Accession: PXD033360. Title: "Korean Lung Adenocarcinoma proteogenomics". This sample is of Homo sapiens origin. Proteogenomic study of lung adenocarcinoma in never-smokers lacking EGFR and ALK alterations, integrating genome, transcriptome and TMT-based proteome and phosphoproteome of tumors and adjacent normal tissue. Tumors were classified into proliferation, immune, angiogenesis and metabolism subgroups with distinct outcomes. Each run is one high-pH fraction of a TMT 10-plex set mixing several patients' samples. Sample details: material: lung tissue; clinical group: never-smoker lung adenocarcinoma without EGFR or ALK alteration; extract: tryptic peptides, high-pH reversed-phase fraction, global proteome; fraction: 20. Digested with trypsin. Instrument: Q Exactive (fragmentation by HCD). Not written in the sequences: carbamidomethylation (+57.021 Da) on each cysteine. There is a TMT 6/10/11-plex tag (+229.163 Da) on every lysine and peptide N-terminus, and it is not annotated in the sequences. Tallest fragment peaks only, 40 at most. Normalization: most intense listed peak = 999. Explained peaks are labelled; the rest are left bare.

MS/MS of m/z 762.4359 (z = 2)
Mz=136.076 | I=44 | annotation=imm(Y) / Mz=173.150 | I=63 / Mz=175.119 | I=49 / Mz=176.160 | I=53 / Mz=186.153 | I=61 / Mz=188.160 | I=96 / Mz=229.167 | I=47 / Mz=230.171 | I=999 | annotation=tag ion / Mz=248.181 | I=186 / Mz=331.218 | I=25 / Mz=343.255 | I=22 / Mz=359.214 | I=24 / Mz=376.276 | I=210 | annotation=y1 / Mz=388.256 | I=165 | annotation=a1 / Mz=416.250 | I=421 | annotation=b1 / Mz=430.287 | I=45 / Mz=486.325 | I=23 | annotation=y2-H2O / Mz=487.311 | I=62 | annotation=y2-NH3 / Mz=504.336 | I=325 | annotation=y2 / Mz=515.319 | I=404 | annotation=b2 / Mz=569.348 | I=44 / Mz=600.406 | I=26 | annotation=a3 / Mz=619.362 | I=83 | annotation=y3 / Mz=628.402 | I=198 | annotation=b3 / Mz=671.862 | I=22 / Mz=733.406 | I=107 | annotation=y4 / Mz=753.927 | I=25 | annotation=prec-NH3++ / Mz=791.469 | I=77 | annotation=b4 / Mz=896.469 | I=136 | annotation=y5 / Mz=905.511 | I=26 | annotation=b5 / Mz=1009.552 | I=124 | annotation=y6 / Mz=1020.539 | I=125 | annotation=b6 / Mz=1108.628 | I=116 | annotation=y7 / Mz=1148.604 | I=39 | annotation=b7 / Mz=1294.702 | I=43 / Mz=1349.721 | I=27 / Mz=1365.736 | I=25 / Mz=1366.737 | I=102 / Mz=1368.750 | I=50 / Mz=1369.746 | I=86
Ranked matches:
1. WVIYNDQK | 99%
Modifications: only the fixed ones | Monoisotopic mass: 1522.8550 Da | Precursor mass error: +1.5 ppm | Bonds covered: 7 of 7 | Source protein: Ubiquitin carboxyl-terminal hydrolase 5 (USP5, P45974) | Location: 829-836 | Observed mass: 1522.857 Da | Order taken from the database: none